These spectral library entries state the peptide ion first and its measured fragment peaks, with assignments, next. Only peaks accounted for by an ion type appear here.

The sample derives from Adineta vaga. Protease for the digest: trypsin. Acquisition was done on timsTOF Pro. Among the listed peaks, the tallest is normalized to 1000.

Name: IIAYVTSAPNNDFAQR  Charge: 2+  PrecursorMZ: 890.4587
```
961.448 <1000> (y8+)
1220.565 <344> (y11+)
1119.512 <241> (y10+)
447.260 <165> (internal-IAYV)
461.280 <154> (b4+)
819.462 <152> (b8+)
433.284 <143> (a4+)
801.453 <135> (b8-H2O+)
1032.492 <131> (y9+)
560.345 <128> (b5+)
521.282 <124> (y4+)
661.391 <100> (b6+)
730.413 <99> (b7-H2O+)
610.786 <82> (y11++)
1319.636 <80> (y12+)
298.213 <78> (b3+)
750.353 <74> (y6+)
881.454 <59> (precursor-H2O++)
532.350 <58> (a5+)
643.382 <43> (b6-H2O+)
777.376 <35> (y14++)
1553.722 <34> (y14+)
235.107 <32> (internal-AY)
588.243 <31> (internal-PNNDF)
435.222 <30> (internal-AYVT)
364.187 <30> (internal-YVT)
```
Confidence in the match: high, 99%

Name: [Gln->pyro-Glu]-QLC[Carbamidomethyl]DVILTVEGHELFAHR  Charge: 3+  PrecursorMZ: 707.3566
```
500.182 <1000> (b4+)
761.912 <835> (y13++ isotope)
761.415 <808> (y13++)
648.329 <752> (y11++)
705.371 <704> (y12++ isotope)
704.871 <694> (y12++)
599.249 <502> (b5+)
571.256 <474> (a5+)
772.411 <371> (y6+)
868.462 <349> (y15++)
385.155 <318> (b3+)
643.370 <240> (y5+)
548.272 <231> (y9++)
966.496 <221> (y8+)
810.947 <205> (y14++)
597.807 <189> (y10++)
276.064 <182> (internal-C[Carbamidomethyl]D)
483.752 <137> (y8++)
455.242 <131> (y7++)
712.334 <128> (b6+)
1194.596 <126> (y10+)
328.187 <114> (internal-DVI)
328.222 <108> (internal-ILT)
1095.531 <96> (y9+)
383.219 <95> (y3+)
229.121 <94> (internal-VE)
948.482 <93> (y16++)
530.286 <90> (y4+)
248.072 <86> (internal-C[Carbamidomethyl]D-CO)
859.458 <80> (y15-H2O++)
375.132 <70> (internal-C[Carbamidomethyl]DV)
588.805 <70> (y10-H2O++)
```
Confidence in the match: high, 99%

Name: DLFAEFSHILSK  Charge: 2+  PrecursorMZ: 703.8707
```
589.816 <1000> (y10++)
1031.552 <1000> (y9+)
831.476 <655> (y7+)
684.404 <646> (y6+)
960.514 <629> (y8+)
460.316 <362> (y4+)
376.190 <337> (b3+)
201.125 <331> (a2+)
1178.618 <294> (y10+)
597.373 <255> (y5+)
347.227 <227> (y3+)
471.756 <214> (y8-H2O++)
947.431 <148> (b8+)
1013.541 <141> (y9-H2O+)
581.309 <106> (y10-NH3++)
810.367 <99> (b7+)
485.248 <94> (internal-FSHI)
516.281 <93> (y9++)
694.872 <93> (precursor-H2O++)
447.222 <86> (b4+)
501.207 <83> (internal-EFSH)
666.395 <80> (y6-H2O+)
576.275 <69> (b5+)
```
Confidence in the match: high, 99%

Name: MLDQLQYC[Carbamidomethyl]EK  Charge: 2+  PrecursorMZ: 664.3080
```
1083.476 <1000> (y8+)
727.308 <993> (y5+)
599.251 <873> (y4+)
840.390 <797> (y6+)
436.189 <550> (y3+)
968.454 <366> (y7+)
360.158 <320> (b3+)
1196.560 <314> (y9+)
217.138 <293> (a2+)
488.218 <244> (b4+)
357.178 <235> (internal-LDQ)
951.429 <231> (y7-NH3+)
598.787 <224> (y9++)
1066.443 <215> (y8-NH3+)
709.298 <199> (y5-H2O+)
710.284 <196> (y5-NH3+)
245.129 <140> (b2+)
573.303 <136> (a5+)
655.796 <122> (precursor-NH3++)
601.301 <116> (b5+)
590.271 <106> (y9-NH3++)
258.143 <98> (y2-H2O+)
460.222 <93> (a4+)
470.259 <91> (internal-LDQL)
475.723 <87> (y7-H2O++)
276.158 <79> (y2+)
581.235 <66> (y4-H2O+)
452.163 <61> (internal-QYC[Carbamidomethyl])
584.280 <54> (b5-NH3+)
```
Confidence in the match: high, 99%

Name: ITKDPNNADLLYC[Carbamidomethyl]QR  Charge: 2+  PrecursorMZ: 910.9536
```
458.263 <1000> (b4+)
804.389 <426> (y13++ isotope)
901.952 <409> (precursor-H2O++)
803.887 <397> (y13++)
343.239 <319> (b3+)
440.256 <242> (b4-H2O+)
739.359 <210> (y5+)
682.327 <206> (y11++)
463.212 <202> (y3+)
854.411 <198> (y14++)
852.436 <194> (y6+)
902.440 <167> (precursor-NH3++)
1266.601 <146> (y10+)
1363.655 <139> (y11+)
626.280 <136> (y4+)
766.375 <106> (b7-NH3+)
783.405 <77> (b7+)
```
Confidence in the match: high, 99%